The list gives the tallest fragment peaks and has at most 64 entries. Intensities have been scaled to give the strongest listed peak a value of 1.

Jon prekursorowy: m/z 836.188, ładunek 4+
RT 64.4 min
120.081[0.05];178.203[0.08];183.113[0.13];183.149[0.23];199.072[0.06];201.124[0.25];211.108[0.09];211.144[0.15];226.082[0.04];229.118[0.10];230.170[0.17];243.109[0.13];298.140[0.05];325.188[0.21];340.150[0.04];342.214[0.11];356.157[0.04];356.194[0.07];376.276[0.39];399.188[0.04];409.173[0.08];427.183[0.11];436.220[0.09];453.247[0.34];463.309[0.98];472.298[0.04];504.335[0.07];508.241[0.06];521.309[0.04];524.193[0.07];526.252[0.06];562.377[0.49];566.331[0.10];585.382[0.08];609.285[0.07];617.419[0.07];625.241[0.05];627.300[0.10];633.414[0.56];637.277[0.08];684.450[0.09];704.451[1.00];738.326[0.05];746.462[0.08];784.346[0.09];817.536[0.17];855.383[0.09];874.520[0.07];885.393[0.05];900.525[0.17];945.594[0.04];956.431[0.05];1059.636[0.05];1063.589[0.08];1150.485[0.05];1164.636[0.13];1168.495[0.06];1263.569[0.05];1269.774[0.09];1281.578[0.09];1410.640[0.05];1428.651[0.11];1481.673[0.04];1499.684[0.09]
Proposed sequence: EVESVTPEHC[Carbamidomethyl]IFASNTSALPINQIAAVSK[TMT6plex]
How sure: 99%
Mods: carbamidomethylation on C10 and a TMT 6/10/11-plex tag on K29
Molecular formula: C143[13C]4H238N37[15N]O48S
Theoretical neutral mass: 3340.7176 Da
Bonds covered: 14 of 28
Source protein: Trifunctional enzyme subunit alpha, mitochondrial (Hadha, Q8BMS1)
Organism: Mus musculus
Observed mass: 3340.723 Da
Annotation: 376.28: y(1), 463.31: y(2), 562.38: y(3), 633.41: y(4), 704.45: y(5), 817.54: y(6), 945.59: y(7), 1059.64: y(8), 1269.77: y(10), 229.12: b(2), 1168.50: b(10), 1281.58: b(11), 1428.65: b(12), 1499.68: b(13), 211.11: b(2)-H2O, 340.15: b(3)-H2O, 427.18: b(4)-H2O, 526.25: b(5)-H2O, 627.30: b(6)-H2O, 1150.49: b(10)-H2O, 1263.57: b(11)-H2O, 1410.64: b(12)-H2O, 1481.67: b(13)-H2O, 201.12: a(2), 183.15: int. LP-CO, 211.14: int. LP, 243.11: int. NQ, 325.19: int. PIN, 356.19: int. INQ, 453.25: int. PINQ, 524.19: int. PEHC[Carbamidomethyl], 566.33: int. PINQI, 637.28: int. PEHC[Carbamidomethyl]I, 784.35: int. PEHC[Carbamidomethyl]IF, 120.08: imm(F), 230.17: cleaved tag

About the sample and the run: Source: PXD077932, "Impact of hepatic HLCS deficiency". Taxon: Mus musculus. Conditions of this sample: run type: fraction series; material: liver; genotype: Hlcs floxed; time: 24 h fasted; tmt mix: eGFP-injected control and iCre-injected Hlcs liver knockout; fraction: 3. Proteolytic enzyme: trypsin. Measured on Orbitrap Fusion Lumos (HCD).